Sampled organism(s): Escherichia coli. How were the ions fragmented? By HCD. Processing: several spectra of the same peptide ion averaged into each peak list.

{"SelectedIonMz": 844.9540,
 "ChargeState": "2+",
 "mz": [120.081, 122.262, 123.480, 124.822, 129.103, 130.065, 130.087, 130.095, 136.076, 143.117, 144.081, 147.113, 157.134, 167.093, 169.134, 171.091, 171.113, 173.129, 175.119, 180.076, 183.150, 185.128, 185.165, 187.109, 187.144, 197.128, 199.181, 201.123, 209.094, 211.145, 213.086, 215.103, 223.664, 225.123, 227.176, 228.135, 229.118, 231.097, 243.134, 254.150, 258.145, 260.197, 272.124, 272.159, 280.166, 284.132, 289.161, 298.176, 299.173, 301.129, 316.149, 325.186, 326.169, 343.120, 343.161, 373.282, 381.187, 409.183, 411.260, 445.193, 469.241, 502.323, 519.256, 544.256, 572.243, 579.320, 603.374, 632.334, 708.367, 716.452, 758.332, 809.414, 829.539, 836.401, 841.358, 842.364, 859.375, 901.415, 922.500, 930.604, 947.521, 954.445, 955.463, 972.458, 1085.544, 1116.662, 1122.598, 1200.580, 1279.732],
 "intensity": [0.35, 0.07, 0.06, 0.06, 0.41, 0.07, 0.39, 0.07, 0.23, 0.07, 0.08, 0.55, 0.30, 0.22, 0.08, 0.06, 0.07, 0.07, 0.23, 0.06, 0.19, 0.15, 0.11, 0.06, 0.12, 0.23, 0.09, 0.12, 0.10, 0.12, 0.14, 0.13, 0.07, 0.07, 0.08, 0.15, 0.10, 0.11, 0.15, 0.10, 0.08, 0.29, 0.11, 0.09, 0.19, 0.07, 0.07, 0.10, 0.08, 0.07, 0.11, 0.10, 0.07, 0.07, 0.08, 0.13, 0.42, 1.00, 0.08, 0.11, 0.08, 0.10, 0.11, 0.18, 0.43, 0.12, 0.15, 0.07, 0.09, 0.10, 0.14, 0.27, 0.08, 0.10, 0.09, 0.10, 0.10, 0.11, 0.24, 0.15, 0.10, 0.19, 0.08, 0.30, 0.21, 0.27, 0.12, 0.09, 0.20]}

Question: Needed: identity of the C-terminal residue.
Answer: Lysine, i.e. K.

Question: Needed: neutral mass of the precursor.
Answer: From (m/z − 1.00728) × 2 we get 1687.893 Da.

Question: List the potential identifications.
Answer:
* SVGHY(no)WTLLTELLK, probability 99%

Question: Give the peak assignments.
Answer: 147.11 (y1), 260.20 (y2), 373.28 (y3), 502.32 (y4), 603.37 (y5), 716.45 (y6), 829.54 (y7), 930.60 (y8), 1116.66 (y9), 187.11 (b2), 381.19 (b4), 129.10 (y1-H2O), 130.09 (y1-NH3), 842.36 (b7-H2O), 136.08 (imm. Y)